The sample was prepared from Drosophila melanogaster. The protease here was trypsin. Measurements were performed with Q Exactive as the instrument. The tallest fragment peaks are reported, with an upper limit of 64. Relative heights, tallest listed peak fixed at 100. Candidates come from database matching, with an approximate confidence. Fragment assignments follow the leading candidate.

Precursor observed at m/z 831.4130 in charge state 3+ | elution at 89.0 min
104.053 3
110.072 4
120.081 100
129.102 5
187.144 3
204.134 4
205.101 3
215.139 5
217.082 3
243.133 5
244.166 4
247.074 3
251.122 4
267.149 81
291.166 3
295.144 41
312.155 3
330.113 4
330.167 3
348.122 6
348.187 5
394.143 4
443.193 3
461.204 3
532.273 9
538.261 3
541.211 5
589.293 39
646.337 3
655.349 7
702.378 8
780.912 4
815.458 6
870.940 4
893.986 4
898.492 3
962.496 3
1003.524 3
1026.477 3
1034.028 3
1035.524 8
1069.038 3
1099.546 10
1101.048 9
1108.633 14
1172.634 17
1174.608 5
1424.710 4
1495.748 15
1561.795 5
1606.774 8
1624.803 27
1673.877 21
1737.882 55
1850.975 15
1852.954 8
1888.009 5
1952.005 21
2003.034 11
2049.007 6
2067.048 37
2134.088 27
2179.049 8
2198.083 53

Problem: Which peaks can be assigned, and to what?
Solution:
mz,ion
204.134,y2 +GK
291.166,y3 +S
348.187,y4 +G
532.273,y6 +PS
589.293,y7 +G
702.378,y8 +I
815.458,y9 +L
962.496,y10 +M[Oxidation]
1172.634,y12 +PL
655.349,y13 2+ +H
1424.710,y14 +D
1495.748,y15 +A
1624.803,y16 +E
1737.882,y17 +I
1850.975,y18 +L
1952.005,y19 +T
2067.048,y20 +D
1034.028,y20 2+
2198.083,y21 +M
1099.546,y21 2+
295.144,b2 +FF
541.211,b4 +MD
129.102,y1-H2O
898.492,y10-CH4SO
1108.633,y12-CH4SO
1606.774,y16-H2O
1673.877,y17-CH4SO
1888.009,y19-CH4SO
2003.034,y20-CH4SO
2134.088,y21-CH4SO
267.149,a2
187.144,int TL-CO
215.139,int TL
217.082,int DT
243.133,int IE
247.074,int MD
312.155,int DTL-H2O
330.113,int MDT-H2O
330.167,int DTL
348.122,int MDT
394.143,int FMD
461.204,int MDTL
104.053,M immonium
110.072,H immonium
120.081,F immonium

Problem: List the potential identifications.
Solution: FFMDTLIEADHPLM[Oxidation]LIGPSGSGK
Confidence: 99%

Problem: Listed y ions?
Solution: y2, y3, y4, y6, y7, y8, y9, y10, y12, y13, y14, y15, y16, y17, y18, y19, y20 and y21.

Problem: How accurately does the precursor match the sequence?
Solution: Error in ppm: +1.8 (calculated m/z 831.4115).